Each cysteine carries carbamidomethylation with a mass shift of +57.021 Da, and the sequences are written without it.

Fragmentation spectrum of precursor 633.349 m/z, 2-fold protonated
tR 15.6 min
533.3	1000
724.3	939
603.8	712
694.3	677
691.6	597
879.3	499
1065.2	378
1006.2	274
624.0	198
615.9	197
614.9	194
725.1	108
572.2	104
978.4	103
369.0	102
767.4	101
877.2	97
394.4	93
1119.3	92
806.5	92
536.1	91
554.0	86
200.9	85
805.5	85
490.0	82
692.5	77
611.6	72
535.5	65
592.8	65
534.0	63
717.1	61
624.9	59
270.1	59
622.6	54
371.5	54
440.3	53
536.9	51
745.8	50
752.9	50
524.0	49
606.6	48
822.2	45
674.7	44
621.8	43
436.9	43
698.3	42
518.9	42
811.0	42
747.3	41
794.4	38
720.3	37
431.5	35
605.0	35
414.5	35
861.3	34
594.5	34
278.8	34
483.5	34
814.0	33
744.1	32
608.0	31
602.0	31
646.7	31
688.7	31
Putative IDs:
- TVSVGQPHAELK: very high, 99%
Mods: none
Calculated mass: 1264.6776 Da
Explained intensity: 46%
Backbone bonds with an ion: 9 of 11
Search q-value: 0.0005
From protein: Xaa-Pro aminopeptidase (C8U37_10998, A0A2T5IKI3)
Location: 227-238
Observed mass: 1264.683 Da
Order not fixed by the main ion series: T1-V2, P7-H8
Explained peaks:
ion	m/z
b2	200.9
b3-H2O	270.1
b4-H2O	369.0
y8^2	440.3
y9^2	490.0
y10^2	533.3
b6-H2O	554.0
b6	572.2
p-H2O^2	624.0
y6	694.3
b8	806.5
y7	822.2
y8-H2O	861.3
b9	877.2
y8	879.3
y9	978.4
b10	1006.2
y10	1065.2
b11	1119.3

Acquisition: organism=Trichococcus patagoniensis. Experimental condition: strain: DSM 18806T; material: cells; treatment: growth at 30 °C; extract: French press lysate, in-gel tryptic digest; fraction: gel slice b. Digestion of the proteins employed trypsin. These are CID spectra acquired on LTQ Orbitrap. MS2 resolution: low (0.5 m/z tolerance).